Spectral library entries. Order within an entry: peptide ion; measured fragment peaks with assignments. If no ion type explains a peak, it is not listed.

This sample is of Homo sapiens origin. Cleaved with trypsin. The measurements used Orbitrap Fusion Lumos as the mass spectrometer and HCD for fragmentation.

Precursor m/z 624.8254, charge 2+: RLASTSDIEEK
112.087 20 [imm R-NH3], 129.102 493 [y1-H2O], 130.086 228 [y1-NH3], 147.113 312 [y1], 241.082 23 [int(EE-H2O)], 258.145 274 [y2-H2O],
259.093 20 [int(EE)], 276.156 207 [y2], 316.150 77 [int(SDI)], 387.188 130 [y3-H2O], 405.199 55 [y3], 518.283 72 [y4],
529.309 21 [b5], 615.822 46 [precursor-H2O(2+)], 713.358 26 [b7-H2O], 714.342 116 [b7-NH3], 731.369 999 [b7], 844.452 216 [b8],
945.500 207 [a9], 956.476 45 [b9-NH3], 973.495 397 [b9], 1074.543 154 [a10], 1102.539 168 [b10]
How sure: very high, 99%

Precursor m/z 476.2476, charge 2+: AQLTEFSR
112.087 115 [imm R-NH3], 120.081 999 [imm F], 158.091 126 [y1-NH3], 183.076 445 [b2-NH3], 200.103 675 [b2], 409.221 221 [y3],
538.261 188 [y4], 639.310 707 [y5], 734.387 104 [y6-H2O], 752.394 990 [y6], 863.425 185 [y7-NH3]
How sure: very high, 99%

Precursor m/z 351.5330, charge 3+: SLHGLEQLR
110.071 793 [imm H], 112.087 155 [imm R-NH3], 158.093 325 [y1-NH3], 173.128 263 [a2], 175.119 999 [y1], 201.124 126 [b2],
270.192 185 [y2-H2O], 271.181 147 [y2-NH3], 288.203 606 [y2], 320.170 171 [b3-H2O], 338.182 198 [b3], 395.203 420 [b4],
399.236 545 [y3-NH3], 416.261 562 [y3], 480.295 166 [a5], 508.289 176 [b5], 527.297 218 [y4-H2O], 545.306 164 [y4],
715.407 155 [y6]
How sure: very high, 99%

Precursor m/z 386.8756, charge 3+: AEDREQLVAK
112.087 65 [imm R-NH3], 129.102 999 [y1-H2O], 130.086 451 [y1-NH3], 147.113 833 [y1], 173.092 478 [a2], 200.140 89 [y2-H2O],
201.088 101 [b2], 218.150 448 [y2], 317.218 94 [y3], 422.258 61 [y7(2+)], 479.770 234 [y8(2+)], 529.237 316 [int(DREQ)],
544.293 111 [y9(2+)], 729.321 101 [b6], 941.465 83 [b8]
How sure: very high, 99%